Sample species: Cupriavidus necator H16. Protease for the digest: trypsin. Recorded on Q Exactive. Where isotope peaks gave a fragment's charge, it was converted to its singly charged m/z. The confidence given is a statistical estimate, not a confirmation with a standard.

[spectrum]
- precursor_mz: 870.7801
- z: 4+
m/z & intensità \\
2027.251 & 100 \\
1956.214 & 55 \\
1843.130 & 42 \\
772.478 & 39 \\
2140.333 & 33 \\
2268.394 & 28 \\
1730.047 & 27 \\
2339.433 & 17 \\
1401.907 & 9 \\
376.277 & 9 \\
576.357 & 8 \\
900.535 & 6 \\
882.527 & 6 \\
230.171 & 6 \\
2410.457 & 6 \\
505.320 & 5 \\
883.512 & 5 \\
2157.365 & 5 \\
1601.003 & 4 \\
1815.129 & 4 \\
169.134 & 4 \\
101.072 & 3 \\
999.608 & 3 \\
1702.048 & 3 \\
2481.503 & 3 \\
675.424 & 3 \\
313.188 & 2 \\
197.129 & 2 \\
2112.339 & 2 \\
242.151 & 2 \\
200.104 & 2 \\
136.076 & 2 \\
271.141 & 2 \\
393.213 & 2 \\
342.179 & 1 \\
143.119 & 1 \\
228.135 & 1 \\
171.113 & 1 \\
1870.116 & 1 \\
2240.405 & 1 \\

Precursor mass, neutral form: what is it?
3479.091 Da, the result of (m/z minus 1.00728) times 4.

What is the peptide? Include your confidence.
- [TMT6plex]-K[TMT6plex]ALSAK[TMT6plex]DAQELLAIQAAAVQPVAEK[TMT6plex], probability 0.99

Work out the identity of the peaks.
y1	376.277
y2	505.320
y3	576.357
y4	675.424
y5	772.478
y6	900.535
y7	999.608
b7	1401.907
b9	1601.003
b10	1730.047
b11	1843.130
b12	1956.214
b13	2027.251
b14	2140.333
b15	2268.394
b16	2339.433
b17	2410.457
b18	2481.503
y6-H2O	882.527
y6-NH3	883.512
a10	1702.048
a11	1815.129
a14	2112.339
a15	2240.405
internal-AV-CO	143.119
internal-PV-CO	169.134
internal-AV	171.113
internal-PV	197.129
internal-AQ	200.104
internal-VQ	228.135
internal-IQ	242.151
internal-QAA	271.141
internal-AIQ	313.188
internal-QAAA	342.179
immonium Q	101.072
tag ion	230.171

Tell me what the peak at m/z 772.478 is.
The peak at m/z 772.478 comes from y5, that is, the last 5 residues (PVAEK), charge 1+.